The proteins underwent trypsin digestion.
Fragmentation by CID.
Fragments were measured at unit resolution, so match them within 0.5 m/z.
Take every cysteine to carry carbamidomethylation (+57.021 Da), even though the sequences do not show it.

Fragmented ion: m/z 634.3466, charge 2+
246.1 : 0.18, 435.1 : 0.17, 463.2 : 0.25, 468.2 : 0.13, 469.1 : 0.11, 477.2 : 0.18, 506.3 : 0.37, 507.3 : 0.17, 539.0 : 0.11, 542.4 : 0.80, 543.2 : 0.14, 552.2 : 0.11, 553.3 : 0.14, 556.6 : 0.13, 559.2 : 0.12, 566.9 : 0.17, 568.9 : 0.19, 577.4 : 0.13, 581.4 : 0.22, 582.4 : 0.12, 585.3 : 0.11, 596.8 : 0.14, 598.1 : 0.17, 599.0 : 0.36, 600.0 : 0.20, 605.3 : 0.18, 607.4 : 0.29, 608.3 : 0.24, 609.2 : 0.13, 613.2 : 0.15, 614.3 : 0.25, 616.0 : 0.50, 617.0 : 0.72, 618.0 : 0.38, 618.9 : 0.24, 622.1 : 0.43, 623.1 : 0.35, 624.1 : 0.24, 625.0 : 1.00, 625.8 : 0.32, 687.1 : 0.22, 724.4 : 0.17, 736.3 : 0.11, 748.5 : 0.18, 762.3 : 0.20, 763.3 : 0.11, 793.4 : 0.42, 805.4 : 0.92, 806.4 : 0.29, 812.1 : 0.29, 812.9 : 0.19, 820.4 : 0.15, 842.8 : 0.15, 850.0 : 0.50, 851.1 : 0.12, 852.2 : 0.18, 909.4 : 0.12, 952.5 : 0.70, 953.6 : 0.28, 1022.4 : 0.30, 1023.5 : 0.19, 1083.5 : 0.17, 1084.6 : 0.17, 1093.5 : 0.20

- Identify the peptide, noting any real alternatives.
    LAMFGLEFLAR (0.99)

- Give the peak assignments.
  y2+ = 246.1, a4+ = 435.1, b4+ = 463.2, y4+ = 506.3, y4+ isotope = 507.3, y9++ = 542.4, a6+ = 605.3, parent-H2O++ = 625.0, y6+ = 748.5, b7+ = 762.3, b7+ isotope = 763.3, y7+ = 805.4, y7+ isotope = 806.4, b8+ = 909.4, y8+ = 952.5, y8+ isotope = 953.6, b9+ = 1022.4, b9+ isotope = 1023.5, y9+ = 1083.5, b10+ = 1093.5

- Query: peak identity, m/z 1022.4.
  For m/z 1022.4, the assignment is b9+: the first 9 residues (LAMFGLEFL), charge 1+.